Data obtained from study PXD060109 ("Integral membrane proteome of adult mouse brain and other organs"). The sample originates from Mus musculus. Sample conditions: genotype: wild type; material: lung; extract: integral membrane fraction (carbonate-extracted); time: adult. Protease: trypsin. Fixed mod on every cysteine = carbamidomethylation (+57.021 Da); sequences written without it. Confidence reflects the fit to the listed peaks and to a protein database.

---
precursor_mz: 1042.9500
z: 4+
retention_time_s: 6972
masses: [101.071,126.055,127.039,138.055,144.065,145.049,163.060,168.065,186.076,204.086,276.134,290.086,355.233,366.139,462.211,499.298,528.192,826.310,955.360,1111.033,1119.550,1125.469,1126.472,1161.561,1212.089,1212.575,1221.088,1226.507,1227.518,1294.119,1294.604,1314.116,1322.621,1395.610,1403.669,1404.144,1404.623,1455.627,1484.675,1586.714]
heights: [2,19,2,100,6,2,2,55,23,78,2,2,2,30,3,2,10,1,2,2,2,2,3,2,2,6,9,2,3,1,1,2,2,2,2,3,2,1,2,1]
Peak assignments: -
Leading candidate: none found